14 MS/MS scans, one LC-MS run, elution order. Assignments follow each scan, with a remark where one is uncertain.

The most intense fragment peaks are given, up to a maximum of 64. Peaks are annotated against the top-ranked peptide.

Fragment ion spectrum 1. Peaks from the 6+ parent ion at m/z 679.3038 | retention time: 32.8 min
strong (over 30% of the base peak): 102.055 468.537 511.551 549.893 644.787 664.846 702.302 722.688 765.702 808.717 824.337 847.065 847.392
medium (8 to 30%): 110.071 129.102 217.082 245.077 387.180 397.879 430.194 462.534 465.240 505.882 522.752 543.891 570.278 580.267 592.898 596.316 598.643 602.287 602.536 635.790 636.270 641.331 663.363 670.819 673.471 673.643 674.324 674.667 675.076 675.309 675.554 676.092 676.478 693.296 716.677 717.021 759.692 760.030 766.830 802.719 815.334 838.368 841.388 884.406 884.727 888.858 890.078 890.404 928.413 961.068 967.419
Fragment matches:
ion	m/z
y10^2+	596.32
y10^3+	397.88
y11^2+	664.85
y15^3+	598.64
y16^3+	641.33
y18^3+	722.69
y19^3+	765.70
y20^3+	808.72
y21^3+	847.07
y22^3+	890.08
y23^3+	928.41
b6	663.36
b8^2+	465.24
b9^2+	522.75
b10^2+	580.27
b10^3+	387.18
b11^2+	644.79
b11^3+	430.19
b12^2+	702.30
b12^3+	468.54
b13^2+	766.83
b13^3+	511.55
b14^2+	824.34
b14^3+	549.89
b15^2+	888.86
b11-NH3^2+	636.27
b12-H2O^2+	693.30
b14-H2O^2+	815.33
int(ED-CO)	217.08
int(ED)	245.08
imm E	102.06
imm H	110.07
y21^3+ 13C	847.39
Best hit: RPSHGKHEDDEDEDEEEDQPRPDHPPQRPSRPEQ
How sure: 0.90
Monoisotopic mass: 4069.7771 Da | Cleavages seen: 14 of 33

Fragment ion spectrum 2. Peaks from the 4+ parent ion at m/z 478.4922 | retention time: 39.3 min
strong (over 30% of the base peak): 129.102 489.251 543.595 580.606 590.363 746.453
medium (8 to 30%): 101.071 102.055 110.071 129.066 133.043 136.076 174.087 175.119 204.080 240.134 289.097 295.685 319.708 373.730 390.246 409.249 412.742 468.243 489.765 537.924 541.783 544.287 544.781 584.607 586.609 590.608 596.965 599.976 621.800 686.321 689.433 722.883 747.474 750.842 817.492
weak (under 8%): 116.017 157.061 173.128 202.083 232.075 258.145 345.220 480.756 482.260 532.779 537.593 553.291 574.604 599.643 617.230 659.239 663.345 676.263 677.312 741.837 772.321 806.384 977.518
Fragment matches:
ion	m/z
y1	175.12
y3	390.25
y5	590.36
y5^2+	295.69
y6	689.43
y6^2+	345.22
y7	746.45
y7^2+	373.73
y8	817.49
y8^2+	409.25
y9	977.52
y10^2+	553.29
y13^2+	722.88
y13^3+	482.26
y16^3+	599.64
b2	202.08
b7	806.38
y9-NH3^2+	480.76
y10-H2O^2+	544.29
y10-NH3^2+	544.78
a2	174.09
int(GVT-H2O)	240.13
int(GVT)	258.15
int(C[+57.0215]AG)	289.10
int(PELQ)	468.24
imm Q	101.07
imm E	102.06
imm H	110.07
imm C(cam)	133.04
y16^3+ 13C	599.98
Best hit: NSQHPELQC[+57.0215]AGVTVSKR
How sure: 0.99
Monoisotopic mass: 1909.9428 Da | Cleavages seen: 11 of 16

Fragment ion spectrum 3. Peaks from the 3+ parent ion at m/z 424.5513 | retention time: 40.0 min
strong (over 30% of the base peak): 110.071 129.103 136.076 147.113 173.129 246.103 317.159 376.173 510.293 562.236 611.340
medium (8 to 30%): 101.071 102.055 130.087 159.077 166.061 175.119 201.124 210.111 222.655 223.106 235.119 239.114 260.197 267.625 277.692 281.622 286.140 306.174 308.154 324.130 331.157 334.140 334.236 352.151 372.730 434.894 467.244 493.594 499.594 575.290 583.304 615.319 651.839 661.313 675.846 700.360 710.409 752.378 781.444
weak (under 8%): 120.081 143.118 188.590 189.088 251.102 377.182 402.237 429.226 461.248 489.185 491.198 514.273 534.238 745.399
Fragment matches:
ion	m/z
y1	147.11
y2	260.20
y4	510.29
y5	611.34
y5^2+	306.17
y6	710.41
y7	781.44
b2	239.11
b3	376.17
b3^2+	188.59
b4	491.20
b4^2+	246.10
b5	562.24
b5^2+	281.62
b6^2+	331.16
y1-H2O	129.10
y1-NH3	130.09
int(VT-CO)	173.13
int(TS)	189.09
int(VT)	201.12
int(SY-CO)	223.11
int(SY)	251.10
int(N[+0.9840]AV)	286.14
int(HN[+0.9840]A)	324.13
int(TSY-H2O)	334.14
int(TSY)	352.15
imm H	110.07
imm Y	136.08
Best hit: THHN[+0.9840]AVTSYLK
How sure: 0.99
Monoisotopic mass: 1270.6306 Da | Cleavages seen: 8 of 10

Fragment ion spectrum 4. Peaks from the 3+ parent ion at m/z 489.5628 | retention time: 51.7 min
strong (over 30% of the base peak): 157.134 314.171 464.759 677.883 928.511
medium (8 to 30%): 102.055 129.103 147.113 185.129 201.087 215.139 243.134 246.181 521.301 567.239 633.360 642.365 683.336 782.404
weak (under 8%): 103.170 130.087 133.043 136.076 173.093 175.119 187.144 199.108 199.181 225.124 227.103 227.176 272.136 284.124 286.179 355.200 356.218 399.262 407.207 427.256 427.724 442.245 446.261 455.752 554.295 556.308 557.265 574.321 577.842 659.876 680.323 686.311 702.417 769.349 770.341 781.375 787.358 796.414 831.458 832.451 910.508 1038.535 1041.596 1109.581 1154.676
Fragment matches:
ion	m/z
y1	175.12
y3	407.21
y4	567.24
y4^2+	284.12
y5	680.32
y6	781.38
b2	272.14
b4	442.25
b5	557.27
b6	686.31
b7	787.36
b7-H2O	769.35
imm E	102.06
imm C(cam)	133.04
Best hit: RN[+0.9840]GIDETIC[+57.0215]TMR
How sure: 0.90
Monoisotopic mass: 1465.6653 Da | Cleavages seen: 8 of 11

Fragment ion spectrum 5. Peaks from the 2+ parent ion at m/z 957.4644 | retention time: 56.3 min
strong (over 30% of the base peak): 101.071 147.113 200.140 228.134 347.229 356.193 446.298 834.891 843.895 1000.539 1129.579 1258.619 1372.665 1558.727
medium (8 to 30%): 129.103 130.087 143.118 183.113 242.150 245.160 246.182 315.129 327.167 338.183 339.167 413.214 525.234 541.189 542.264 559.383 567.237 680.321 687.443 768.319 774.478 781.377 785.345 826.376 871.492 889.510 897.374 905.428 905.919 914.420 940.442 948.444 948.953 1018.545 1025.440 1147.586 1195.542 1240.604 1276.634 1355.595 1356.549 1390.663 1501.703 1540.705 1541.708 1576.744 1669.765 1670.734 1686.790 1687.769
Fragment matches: no assignments
Best hit: no reliable match

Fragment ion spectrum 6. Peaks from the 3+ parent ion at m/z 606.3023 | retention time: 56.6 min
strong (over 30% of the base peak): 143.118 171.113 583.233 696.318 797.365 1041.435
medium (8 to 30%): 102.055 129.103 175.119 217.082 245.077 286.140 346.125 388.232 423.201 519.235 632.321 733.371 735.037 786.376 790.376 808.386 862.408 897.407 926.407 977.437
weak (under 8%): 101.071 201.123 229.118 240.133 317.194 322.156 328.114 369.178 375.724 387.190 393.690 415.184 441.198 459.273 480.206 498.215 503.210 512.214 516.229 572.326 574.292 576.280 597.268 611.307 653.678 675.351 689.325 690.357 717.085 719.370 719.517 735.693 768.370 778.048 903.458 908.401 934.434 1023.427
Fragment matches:
ion	m/z
y1	175.12
y3	317.19
y4	388.23
y5	459.27
y6	574.29
y7	689.33
y8	786.38
y8^2+	393.69
b2	229.12
b4^2+	240.13
b5	576.28
b6	675.35
b7	790.38
b8	903.46
y8-H2O	768.37
y9-NH3	897.41
a1	102.06
a2	201.12
imm Q	101.07
Best hit: EVIHD[-18.0106]VDIQPDDAAAAR
How sure: 0.40
Close rivals: EVIHDVD[-18.0106]IQPDDAAAAR [0.25]

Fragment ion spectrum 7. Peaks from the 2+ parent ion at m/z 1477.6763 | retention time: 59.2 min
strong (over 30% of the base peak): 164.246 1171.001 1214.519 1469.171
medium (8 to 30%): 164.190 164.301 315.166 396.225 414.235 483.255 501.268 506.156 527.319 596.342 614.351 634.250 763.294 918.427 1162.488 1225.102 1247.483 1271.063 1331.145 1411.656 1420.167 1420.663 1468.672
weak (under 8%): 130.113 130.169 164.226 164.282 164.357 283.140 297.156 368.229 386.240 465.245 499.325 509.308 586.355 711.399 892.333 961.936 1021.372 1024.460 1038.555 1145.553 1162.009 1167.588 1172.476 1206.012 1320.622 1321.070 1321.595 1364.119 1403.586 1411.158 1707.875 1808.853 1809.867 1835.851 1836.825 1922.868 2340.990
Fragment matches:
ion	m/z
y4	506.16
y5	634.25
y6	763.29
y7	892.33
y8	1021.37
y10	1247.48
y11	1403.59
y19	2340.99
y19^2+	1171.00
y20^2+	1214.52
y21^2+	1271.06
y23^2+	1364.12
y24^2+	1420.66
b4	315.17
b5	414.24
b6	527.32
b7	614.35
b8	711.40
b11	1038.56
b12	1167.59
b16	1707.88
b22^2+	1225.10
b24^2+	1331.15
b25^2+	1411.16
y19-H2O^2+	1162.01
y19-NH3^2+	1162.49
y20-NH3^2+	1206.01
y24-H2O^2+	1411.66
b4-H2O	297.16
b5-H2O	396.23
b6-H2O	509.31
b7-H2O	596.34
a5	386.24
a6	499.33
a7	586.36
precursor-H2O^2+	1468.67
precursor-NH3^2+	1469.17
Best hit: GGLSVISPPTEEQQQRPEEEEKPDC[+57.0215]D
How sure: 0.99
Monoisotopic mass: 2953.3247 Da | Cleavages seen: 18 of 25

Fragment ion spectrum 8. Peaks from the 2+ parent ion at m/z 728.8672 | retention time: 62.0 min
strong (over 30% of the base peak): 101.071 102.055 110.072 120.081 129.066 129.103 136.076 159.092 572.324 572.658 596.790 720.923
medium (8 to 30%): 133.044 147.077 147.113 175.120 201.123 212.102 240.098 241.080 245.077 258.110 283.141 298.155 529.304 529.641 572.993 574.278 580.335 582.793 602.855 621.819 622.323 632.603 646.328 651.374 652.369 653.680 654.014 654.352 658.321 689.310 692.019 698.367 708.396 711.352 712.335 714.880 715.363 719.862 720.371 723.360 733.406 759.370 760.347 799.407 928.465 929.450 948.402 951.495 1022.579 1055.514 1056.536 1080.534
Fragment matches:
ion	m/z
y6	698.37
y7	799.41
y8	928.47
y9	1056.54
y10^2+	621.82
b5	658.32
b6	759.37
b9	1055.51
b10^2+	596.79
b11^2+	646.33
precursor-H2O^2+	719.86
imm Q	101.07
imm E	102.06
imm H	110.07
imm F	120.08
imm W	159.09
y10^2+ 13C	622.32
Best hit: VDWKETPQAHVF
How sure: 0.99
Monoisotopic mass: 1455.7147 Da | Cleavages seen: 8 of 11

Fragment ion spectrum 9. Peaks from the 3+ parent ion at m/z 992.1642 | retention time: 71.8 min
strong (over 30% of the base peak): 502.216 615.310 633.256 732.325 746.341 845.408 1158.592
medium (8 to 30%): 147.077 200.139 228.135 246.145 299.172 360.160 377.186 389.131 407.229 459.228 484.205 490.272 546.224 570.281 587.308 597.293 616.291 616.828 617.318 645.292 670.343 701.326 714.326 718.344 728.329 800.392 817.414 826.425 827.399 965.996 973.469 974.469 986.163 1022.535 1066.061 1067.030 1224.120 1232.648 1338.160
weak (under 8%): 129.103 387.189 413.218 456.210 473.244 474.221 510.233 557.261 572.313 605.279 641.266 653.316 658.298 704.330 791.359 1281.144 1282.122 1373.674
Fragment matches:
ion	m/z
y3	407.23
y11	1232.65
y11^2+	616.83
y19^2+	966.00
y20^2+	1022.54
y21^2+	1066.06
y23^2+	1158.59
y24^2+	1224.12
y25^2+	1281.14
y26^2+	1338.16
y27^2+	1373.67
b2	228.14
b3	299.17
b4	413.22
b6	658.30
y1-H2O	129.10
y2-NH3^2+	147.08
b5-NH3	510.23
b6-NH3	641.27
a2	200.14
precursor-NH3^3+	986.16
Best hit: NLANNMGQSLNAGNAASLPGKC[+57.0215]GVNIPYK at M+1
How sure: 0.90
Monoisotopic mass: 2972.4597 Da | Cleavages seen: 10 of 28

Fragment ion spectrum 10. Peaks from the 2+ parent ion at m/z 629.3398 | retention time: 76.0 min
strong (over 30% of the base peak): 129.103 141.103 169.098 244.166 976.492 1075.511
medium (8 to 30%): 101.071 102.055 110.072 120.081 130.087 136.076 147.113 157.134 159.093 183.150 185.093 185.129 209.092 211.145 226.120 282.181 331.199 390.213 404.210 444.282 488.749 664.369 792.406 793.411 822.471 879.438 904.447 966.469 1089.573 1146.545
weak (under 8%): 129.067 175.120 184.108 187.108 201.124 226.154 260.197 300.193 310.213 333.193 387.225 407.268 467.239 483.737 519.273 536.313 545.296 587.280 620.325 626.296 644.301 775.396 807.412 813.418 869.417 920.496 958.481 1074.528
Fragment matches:
ion	m/z
y1	147.11
y2	333.19
y3	519.27
y4	620.33
y6	792.41
y7	879.44
y8	976.49
y8^2+	488.75
y9	1089.57
y9^2+	545.30
b2	169.10
b3	282.18
y1-H2O	129.10
y1-NH3	130.09
y8-H2O	958.48
a2	141.10
imm W	159.09
Best hit: APLPSTATWWK
How sure: 0.99
Monoisotopic mass: 1256.6554 Da | Cleavages seen: 8 of 10

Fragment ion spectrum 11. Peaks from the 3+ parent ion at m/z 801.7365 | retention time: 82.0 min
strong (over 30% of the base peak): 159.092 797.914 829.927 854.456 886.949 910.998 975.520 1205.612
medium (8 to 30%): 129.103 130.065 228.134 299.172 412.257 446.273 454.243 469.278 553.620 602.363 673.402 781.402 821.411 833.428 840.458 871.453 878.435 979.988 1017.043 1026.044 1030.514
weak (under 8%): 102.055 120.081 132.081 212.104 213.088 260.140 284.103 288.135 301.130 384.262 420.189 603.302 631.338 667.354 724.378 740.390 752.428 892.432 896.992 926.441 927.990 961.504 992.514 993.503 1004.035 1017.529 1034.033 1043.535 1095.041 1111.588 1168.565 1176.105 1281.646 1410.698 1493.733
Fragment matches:
ion	m/z
y3	420.19
b2	228.13
b3	299.17
b4	412.26
b7	752.43
b15^2+	797.91
b16^2+	871.45
b17^2+	927.99
b18^2+	992.51
y2-H2O	301.13
b19-H2O^2+	1034.03
a4	384.26
imm E	102.06
imm F	120.08
imm W	159.09
Best hit: LNALKPDNRIESEGGFIETWN
How sure: 0.90
Monoisotopic mass: 2402.1866 Da | Cleavages seen: 8 of 20

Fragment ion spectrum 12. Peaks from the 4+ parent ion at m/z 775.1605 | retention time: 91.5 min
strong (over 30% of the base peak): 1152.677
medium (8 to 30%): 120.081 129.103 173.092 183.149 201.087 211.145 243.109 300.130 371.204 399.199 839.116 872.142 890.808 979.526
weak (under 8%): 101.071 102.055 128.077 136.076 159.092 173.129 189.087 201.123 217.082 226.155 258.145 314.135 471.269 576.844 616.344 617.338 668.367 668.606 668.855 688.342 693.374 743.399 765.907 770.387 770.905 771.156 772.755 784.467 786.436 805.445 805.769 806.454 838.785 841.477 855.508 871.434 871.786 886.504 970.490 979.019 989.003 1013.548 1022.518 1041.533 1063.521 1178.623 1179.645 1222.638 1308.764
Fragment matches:
ion	m/z
y14^2+	786.44
y18^2+	979.53
b2	173.09
b10	970.49
b11	1041.53
y1-H2O	129.10
y2-NH3	258.15
precursor-NH3^4+	770.91
imm Q	101.07
imm E	102.06
precursor-NH3^4+ 13C	771.16
Best hit: ATEGGREVLGAVGETVVEIGEN[+0.9840]MVKKPAQK
How sure: 0.40
Close rivals: ATEGGREVLGAVGETVVEIGENMVKKPAQ[+0.9840]K [0.15]

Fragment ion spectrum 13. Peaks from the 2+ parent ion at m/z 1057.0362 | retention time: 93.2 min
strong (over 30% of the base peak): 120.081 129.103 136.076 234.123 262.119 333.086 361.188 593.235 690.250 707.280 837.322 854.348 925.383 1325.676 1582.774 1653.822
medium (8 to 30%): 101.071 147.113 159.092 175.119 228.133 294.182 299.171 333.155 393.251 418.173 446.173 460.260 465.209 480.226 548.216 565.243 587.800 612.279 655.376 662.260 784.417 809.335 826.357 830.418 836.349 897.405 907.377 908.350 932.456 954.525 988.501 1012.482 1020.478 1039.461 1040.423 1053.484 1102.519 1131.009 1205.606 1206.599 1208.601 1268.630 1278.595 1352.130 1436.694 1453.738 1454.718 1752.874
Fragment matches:
ion	m/z
y1	147.11
y2	294.18
y3	393.25
y5	655.38
y6	784.42
y8	954.53
y11	1268.63
y12	1325.68
y13	1453.74
y14	1582.77
y15	1653.82
y16	1752.87
b2	262.12
b3	361.19
b4	460.26
y1-H2O	129.10
y13-NH3	1436.69
a2	234.12
int(QGL)	299.17
imm Q	101.07
imm F	120.08
imm Y	136.08
Best hit: NFVVAEQGGEQGLEYVVFK
How sure: 0.99
Monoisotopic mass: 2112.0528 Da | Cleavages seen: 13 of 18

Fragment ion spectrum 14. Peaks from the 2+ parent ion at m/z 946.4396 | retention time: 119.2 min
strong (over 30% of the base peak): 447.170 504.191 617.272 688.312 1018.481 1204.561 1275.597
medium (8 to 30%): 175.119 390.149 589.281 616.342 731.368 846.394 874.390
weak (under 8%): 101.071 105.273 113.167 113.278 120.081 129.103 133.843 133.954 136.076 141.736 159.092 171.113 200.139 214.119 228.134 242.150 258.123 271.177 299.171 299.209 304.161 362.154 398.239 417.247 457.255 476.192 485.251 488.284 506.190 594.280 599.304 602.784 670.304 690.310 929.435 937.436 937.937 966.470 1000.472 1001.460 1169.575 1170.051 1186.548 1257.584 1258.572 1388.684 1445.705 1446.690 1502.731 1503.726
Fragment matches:
ion	m/z
y1	175.12
y2	304.16
y3	417.25
y4	488.28
y5	616.34
y6	731.37
y7	846.39
y9	1018.48
y10	1204.56
y10^2+	602.78
y11	1275.60
y12	1388.68
y13	1445.71
y14	1502.73
b3	390.15
b4	447.17
b5	504.19
b6	617.27
b7	688.31
b8	874.39
y8-H2O	929.44
y9-H2O	1000.47
y9-NH3	1001.46
y10-H2O	1186.55
y11-H2O	1257.58
y11-NH3	1258.57
b7-H2O	670.30
a3	362.15
a6	589.28
precursor-H2O^2+	937.44
int(GL)	171.11
int(VGG)	214.12
int(GGL)	228.13
int(GLA)	242.15
int(AW)	258.12
int(GGLA)	299.17
imm Q	101.07
imm F	120.08
imm W	159.09
precursor-H2O^2+ 13C	937.94
y14 13C	1503.73
Best hit: C[+39.9949]FVGGLAWATDDQALER
How sure: 0.70

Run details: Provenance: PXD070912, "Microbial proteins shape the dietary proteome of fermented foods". Bead-beating lysis in 5% SDS, S-Trap digestion with trypsin, 1 µg peptides on 75 cm PepMap C18 nanoLC, 140 min gradient, Orbitrap Exploris 480 DDA top-15. Conditions of this sample: material: tempeh; extract: SDS lysate, S-Trap tryptic peptides. For digestion, trypsin was used. How were the spectra acquired? On Orbitrap Exploris 480, using HCD.